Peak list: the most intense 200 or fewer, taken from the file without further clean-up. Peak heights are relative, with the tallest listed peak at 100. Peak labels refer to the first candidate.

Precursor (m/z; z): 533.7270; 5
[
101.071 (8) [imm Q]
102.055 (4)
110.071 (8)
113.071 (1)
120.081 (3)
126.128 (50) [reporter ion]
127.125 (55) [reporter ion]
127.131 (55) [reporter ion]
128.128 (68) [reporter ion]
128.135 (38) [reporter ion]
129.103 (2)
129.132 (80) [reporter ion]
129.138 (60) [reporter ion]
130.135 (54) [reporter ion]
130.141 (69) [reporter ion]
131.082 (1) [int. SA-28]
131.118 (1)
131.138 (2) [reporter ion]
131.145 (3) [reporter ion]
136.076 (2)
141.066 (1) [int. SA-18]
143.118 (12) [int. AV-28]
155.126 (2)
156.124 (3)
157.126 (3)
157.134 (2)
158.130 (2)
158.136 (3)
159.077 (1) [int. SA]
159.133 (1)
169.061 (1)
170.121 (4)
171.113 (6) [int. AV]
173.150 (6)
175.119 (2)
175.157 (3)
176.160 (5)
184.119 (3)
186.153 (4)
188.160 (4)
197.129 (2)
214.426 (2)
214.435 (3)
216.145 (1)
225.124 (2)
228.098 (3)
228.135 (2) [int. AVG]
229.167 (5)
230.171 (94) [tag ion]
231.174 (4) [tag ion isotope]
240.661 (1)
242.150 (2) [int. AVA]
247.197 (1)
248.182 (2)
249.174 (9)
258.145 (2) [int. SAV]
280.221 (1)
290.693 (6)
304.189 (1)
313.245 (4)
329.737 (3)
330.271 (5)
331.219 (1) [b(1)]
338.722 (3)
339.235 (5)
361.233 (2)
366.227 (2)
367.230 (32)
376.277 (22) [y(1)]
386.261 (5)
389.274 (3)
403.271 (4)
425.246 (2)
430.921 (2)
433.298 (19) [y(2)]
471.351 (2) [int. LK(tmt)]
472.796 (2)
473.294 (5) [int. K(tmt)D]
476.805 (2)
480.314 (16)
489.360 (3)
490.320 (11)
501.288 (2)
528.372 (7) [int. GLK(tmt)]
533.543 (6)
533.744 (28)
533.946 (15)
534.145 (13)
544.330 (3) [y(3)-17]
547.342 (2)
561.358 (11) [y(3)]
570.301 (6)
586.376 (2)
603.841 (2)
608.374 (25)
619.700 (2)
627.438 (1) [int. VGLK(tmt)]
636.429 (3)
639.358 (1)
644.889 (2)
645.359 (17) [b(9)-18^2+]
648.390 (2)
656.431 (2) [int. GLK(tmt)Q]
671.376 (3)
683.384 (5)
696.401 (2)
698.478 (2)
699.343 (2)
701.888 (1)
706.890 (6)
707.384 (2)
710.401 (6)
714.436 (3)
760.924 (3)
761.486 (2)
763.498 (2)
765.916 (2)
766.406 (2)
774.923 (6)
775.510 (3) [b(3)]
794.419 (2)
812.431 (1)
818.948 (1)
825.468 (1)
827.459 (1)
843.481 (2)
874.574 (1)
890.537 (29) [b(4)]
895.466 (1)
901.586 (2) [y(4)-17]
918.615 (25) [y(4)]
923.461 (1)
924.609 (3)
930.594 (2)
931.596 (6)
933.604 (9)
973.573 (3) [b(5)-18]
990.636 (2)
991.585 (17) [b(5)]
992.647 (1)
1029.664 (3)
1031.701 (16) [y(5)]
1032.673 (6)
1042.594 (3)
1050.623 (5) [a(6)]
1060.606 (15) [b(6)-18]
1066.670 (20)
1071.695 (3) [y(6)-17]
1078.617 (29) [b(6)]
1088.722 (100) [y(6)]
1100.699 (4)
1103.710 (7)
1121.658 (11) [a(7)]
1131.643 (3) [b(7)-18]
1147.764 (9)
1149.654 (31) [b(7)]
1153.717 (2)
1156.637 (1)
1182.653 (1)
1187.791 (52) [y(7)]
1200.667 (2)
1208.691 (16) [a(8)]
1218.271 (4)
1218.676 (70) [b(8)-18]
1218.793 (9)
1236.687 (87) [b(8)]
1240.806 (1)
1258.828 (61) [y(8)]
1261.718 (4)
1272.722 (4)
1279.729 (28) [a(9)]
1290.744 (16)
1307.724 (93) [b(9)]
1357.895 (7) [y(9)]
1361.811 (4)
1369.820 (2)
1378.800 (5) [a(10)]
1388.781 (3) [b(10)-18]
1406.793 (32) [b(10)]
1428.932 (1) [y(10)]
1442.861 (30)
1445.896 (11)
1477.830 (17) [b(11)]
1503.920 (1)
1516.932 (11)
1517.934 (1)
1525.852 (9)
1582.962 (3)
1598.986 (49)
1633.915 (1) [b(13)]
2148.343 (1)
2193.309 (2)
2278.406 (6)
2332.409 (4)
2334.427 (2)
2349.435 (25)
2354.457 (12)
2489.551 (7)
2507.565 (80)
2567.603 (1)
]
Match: (tmt)-TSK(tmt)DTSASAVAVGLK(tmt)QGK(tmt)
Probability correct: 0.99
Error: -0.3 ppm; Cleavages seen: 16 of 17; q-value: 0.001; Protein match: Trifunctional enzyme subunit alpha, mitochondrial (HADHA, P40939); Protein positions: 517-534; Organism: Homo sapiens

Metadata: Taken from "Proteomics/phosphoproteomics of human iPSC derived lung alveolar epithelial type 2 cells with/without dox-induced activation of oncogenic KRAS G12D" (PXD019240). Biological source: Homo sapiens. enzyme=trypsin. Run on Q Exactive HF-X. Note that fragments of known charge are reported as if singly charged.